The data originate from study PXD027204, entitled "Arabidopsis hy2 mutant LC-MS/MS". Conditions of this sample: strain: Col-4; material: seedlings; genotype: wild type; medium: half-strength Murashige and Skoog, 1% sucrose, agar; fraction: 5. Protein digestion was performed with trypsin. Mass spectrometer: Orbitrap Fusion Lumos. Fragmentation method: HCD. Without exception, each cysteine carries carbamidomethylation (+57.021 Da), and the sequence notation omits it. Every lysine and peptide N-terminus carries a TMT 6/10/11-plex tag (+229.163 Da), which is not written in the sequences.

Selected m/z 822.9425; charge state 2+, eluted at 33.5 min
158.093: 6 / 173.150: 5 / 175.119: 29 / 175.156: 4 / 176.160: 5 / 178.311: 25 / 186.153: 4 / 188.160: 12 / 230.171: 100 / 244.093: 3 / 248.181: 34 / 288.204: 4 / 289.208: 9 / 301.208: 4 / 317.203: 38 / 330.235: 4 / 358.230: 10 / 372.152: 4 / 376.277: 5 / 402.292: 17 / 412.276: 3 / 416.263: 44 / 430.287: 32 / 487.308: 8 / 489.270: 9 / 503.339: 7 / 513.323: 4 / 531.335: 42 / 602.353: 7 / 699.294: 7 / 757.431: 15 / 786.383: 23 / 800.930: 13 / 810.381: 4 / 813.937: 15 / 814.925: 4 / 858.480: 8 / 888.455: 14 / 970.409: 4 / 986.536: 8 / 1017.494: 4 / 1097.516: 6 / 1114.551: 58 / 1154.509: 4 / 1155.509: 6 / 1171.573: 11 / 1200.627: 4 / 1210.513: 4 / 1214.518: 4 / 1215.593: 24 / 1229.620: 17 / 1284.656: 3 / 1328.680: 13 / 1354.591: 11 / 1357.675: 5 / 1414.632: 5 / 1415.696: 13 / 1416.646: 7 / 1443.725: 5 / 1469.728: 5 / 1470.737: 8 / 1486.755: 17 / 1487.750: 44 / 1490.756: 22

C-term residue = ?
That is arginine (R).

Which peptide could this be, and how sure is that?
SITPETQQDQIR (0.99)

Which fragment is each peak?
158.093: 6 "y1-NH3" / 173.150: 5 "?" / 175.119: 29 "y1" / 175.156: 4 "?" / 176.160: 5 "?" / 178.311: 25 "?" / 186.153: 4 "?" / 188.160: 12 "?" / 230.171: 100 "tag ion" / 244.093: 3 "int(QD)" / 248.181: 34 "?" / 288.204: 4 "y2" / 289.208: 9 "a1" / 301.208: 4 "?" / 317.203: 38 "b1" / 330.235: 4 "?" / 358.230: 10 "?" / 372.152: 4 "int(QQD)" / 376.277: 5 "?" / 402.292: 17 "a2" / 412.276: 3 "b2-H2O" / 416.263: 44 "y3" / 430.287: 32 "b2" / 487.308: 8 "?" / 489.270: 9 "?" / 503.339: 7 "a3" / 513.323: 4 "b3-H2O" / 531.335: 42 "b3" / 602.353: 7 "?" / 699.294: 7 "int(PETQQD)" / 757.431: 15 "b5" / 786.383: 23 "?" / 800.930: 13 "?" / 810.381: 4 "?" / 813.937: 15 "precursor-H2O^2" / 814.925: 4 "?" / 858.480: 8 "b6" / 888.455: 14 "y7" / 970.409: 4 "?" / 986.536: 8 "b7" / 1017.494: 4 "y8" / 1097.516: 6 "y9-NH3" / 1114.551: 58 "y9" / 1154.509: 4 "?" / 1155.509: 6 "?" / 1171.573: 11 "?" / 1200.627: 4 "?" / 1210.513: 4 "?" / 1214.518: 4 "?" / 1215.593: 24 "y10" / 1229.620: 17 "b9" / 1284.656: 3 "?" / 1328.680: 13 "y11" / 1354.591: 11 "?" / 1357.675: 5 "b10" / 1414.632: 5 "?" / 1415.696: 13 "?" / 1416.646: 7 "?" / 1443.725: 5 "?" / 1469.728: 5 "?" / 1470.737: 8 "?" / 1486.755: 17 "?" / 1487.750: 44 "?" / 1490.756: 22 "?"

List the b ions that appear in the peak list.
b1, b2, b3, b5, b6, b7, b9 and b10.

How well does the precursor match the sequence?
Theoretical m/z 822.9414; mass error +1.4 ppm.

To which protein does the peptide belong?
Histone deacetylase 19 (HDA19, O22446), residues 86 to 97; number of other genes with the same peptide: 1.